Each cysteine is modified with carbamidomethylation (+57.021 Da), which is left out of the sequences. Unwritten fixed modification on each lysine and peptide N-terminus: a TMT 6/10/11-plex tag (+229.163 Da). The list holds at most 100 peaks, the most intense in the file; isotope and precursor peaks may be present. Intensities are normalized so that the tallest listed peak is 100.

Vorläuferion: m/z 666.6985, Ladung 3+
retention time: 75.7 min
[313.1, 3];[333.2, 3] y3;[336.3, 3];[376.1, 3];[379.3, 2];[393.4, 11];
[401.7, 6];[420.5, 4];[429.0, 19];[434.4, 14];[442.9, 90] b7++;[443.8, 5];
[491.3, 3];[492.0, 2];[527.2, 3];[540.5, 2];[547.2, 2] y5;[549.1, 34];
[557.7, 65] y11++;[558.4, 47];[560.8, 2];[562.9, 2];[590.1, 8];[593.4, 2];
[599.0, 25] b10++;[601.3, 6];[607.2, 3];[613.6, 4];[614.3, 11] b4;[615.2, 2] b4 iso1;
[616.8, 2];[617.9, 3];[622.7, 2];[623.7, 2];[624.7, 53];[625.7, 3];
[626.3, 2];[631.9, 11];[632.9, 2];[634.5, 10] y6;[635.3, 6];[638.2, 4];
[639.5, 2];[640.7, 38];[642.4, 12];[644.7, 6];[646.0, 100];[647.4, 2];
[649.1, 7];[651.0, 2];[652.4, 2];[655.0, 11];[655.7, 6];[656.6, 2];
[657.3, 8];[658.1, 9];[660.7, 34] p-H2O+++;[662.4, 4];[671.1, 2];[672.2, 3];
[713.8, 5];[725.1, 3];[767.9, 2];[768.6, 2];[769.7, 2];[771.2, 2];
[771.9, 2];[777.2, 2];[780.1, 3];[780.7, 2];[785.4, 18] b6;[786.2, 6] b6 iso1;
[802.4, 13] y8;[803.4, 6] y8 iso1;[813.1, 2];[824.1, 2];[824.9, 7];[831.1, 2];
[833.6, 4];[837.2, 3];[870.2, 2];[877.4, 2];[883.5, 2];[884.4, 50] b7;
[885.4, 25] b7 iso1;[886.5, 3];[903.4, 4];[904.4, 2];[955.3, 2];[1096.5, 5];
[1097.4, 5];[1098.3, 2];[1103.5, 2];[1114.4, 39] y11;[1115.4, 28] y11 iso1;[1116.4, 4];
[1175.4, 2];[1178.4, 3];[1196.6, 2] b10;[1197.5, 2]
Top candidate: SPSLGNVPNTPASTISAR
Estimated probability: 99%
Close rivals: -
Modifications: only the fixed ones; Explained intensity: 43%; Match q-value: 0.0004; Organism: Mus musculus; Neutral mass: 1997.074 Da

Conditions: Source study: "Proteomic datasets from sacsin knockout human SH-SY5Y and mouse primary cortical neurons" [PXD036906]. Sample origin: Mus musculus. Digestion enzyme: trypsin. Fragmentation type: CID. Low-resolution MS/MS; allow 0.5 m/z on fragment masses.